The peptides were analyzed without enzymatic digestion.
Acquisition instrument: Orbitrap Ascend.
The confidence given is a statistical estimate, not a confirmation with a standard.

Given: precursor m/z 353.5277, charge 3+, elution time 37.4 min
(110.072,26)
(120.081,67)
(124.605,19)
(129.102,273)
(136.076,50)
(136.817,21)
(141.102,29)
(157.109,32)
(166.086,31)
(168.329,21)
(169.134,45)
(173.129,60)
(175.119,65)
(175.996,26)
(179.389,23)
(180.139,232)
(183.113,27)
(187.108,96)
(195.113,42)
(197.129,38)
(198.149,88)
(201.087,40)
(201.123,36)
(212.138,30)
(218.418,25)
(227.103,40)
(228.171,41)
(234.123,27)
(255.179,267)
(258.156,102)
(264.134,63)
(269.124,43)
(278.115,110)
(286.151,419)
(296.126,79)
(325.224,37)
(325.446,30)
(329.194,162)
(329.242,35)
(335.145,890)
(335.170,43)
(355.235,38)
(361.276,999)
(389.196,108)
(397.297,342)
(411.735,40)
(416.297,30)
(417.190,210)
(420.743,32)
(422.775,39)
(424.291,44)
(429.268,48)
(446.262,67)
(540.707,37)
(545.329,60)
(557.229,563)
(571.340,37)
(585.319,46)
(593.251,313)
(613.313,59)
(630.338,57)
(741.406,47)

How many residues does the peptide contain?
The peptide has 9 residues.

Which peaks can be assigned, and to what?
446.262 -> y4 | 545.329 -> y5 +V | 286.151 -> b2 +RE | 417.190 -> b3 +M | 613.313 -> b5 +PV | 741.406 -> b6 +K | 420.743 -> b7^2 +V | 201.087 -> y2-H2O | 269.124 -> b2-NH3 | 411.735 -> b7-H2O^2 | 258.156 -> a2 | 389.196 -> a3 | 585.319 -> a5

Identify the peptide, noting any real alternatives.
REMPVKVEA, probability 0.99